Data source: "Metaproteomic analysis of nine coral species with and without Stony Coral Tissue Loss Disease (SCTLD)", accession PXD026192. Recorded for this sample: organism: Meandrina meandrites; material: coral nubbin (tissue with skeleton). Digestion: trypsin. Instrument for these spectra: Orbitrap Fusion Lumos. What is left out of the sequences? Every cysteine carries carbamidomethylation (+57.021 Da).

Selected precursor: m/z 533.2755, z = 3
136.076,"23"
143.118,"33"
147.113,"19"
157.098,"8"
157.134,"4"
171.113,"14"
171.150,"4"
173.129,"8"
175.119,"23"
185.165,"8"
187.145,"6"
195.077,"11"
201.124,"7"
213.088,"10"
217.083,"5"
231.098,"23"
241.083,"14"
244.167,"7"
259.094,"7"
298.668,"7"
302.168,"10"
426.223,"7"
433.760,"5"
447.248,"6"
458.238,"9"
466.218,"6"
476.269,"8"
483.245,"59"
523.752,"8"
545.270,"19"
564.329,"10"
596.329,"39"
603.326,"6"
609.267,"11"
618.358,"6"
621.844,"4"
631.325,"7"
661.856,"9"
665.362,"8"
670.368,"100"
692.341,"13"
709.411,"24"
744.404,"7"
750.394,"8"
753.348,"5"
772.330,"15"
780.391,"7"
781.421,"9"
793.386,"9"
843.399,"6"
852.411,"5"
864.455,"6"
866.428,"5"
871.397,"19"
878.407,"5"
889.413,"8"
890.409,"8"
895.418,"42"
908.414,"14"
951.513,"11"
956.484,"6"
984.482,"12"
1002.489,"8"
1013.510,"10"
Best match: EEPDRYVLIGNHR, likely or EEPDRYVILGNHR, unlikely or EEPDRYVLLGNHR, unlikely
Leucine and isoleucine cannot be told apart here.
Measured neutral mass: 1596.805 Da
Explained peaks for the first candidate:
  670.37 y11++
  483.25 y4
  596.33 y5
  143.12 int(IG-CO)
  709.41 y6
  175.12 y1
  231.10 a2
  136.08 Imm-Y
  871.40 b7-H2O
  772.33 b6-H2O
  171.11 int(IG)
  241.08 b2-H2O
  984.48 b8-H2O
  609.27 b5-H2O
  564.33 y9++
  213.09 int(PD)
  661.86 y11-NH3++
  890.41 b7 isotope
  1002.49 b8
  889.41 b7
  631.33 int(PDRYV)
  298.67 y5++
  426.22 y3
  744.40 int(PDRYVL)
  259.09 b2
  466.22 y4-NH3
  447.25 y11+++
  621.84 y10++